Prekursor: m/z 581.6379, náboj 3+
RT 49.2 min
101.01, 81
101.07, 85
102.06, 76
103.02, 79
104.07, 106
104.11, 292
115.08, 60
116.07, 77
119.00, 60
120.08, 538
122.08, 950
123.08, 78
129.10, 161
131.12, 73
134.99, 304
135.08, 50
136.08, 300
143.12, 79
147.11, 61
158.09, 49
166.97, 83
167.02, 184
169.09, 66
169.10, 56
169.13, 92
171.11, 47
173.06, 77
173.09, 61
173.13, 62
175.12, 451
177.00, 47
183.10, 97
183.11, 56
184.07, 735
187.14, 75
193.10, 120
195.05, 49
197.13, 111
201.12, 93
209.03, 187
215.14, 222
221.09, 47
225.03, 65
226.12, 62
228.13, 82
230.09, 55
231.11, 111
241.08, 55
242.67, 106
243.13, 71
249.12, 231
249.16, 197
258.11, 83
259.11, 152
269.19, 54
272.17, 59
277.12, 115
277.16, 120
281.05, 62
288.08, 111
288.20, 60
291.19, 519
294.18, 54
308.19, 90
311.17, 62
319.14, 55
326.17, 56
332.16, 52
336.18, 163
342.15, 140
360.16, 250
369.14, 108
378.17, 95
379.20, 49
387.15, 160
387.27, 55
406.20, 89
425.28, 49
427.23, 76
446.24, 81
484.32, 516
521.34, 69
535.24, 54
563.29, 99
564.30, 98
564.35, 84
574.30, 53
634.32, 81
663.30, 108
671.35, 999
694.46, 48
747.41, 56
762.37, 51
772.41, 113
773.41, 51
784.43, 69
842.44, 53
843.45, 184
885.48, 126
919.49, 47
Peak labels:
  175.12 y1 +R
  288.20 y2 +L
  387.27 y3 +V
  484.32 y4 +P
  242.67 y4 2+
  291.19 y5 2+ +P
  694.46 y6 +I
  277.16 b2 +YL
  406.20 b3 +E
  535.24 b4 +E
  663.30 b5 +Q
  762.37 b6 +V
  158.09 y1-NH3
  564.35 y5-NH3
  249.16 a2
  288.08 int. GDD
  294.18 int. PPV
  308.19 int. IPP
  326.17 int. DIP
  369.14 int. EEQ-H2O
  387.15 int. EEQ
  101.07 Q immonium
  102.06 E immonium
  136.08 Y immonium
Best match: YLEEQVGDDIPPVLR
Confidence: 99%
Calculated mass: 1741.8887 Da | Mass error: +1.8 ppm | Intensity explained: 26% | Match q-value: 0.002 | Neutral mass: 1741.892 Da | Order not shown by the fragments: Y1-L2, G7-D9

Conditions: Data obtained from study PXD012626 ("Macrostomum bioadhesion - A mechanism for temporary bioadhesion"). The sample was prepared from Macrostomum lignano. Recorded for this sample: strain: DV1. Enzyme: trypsin. Peptides were fragmented with HCD and the spectra were recorded on Q Exactive.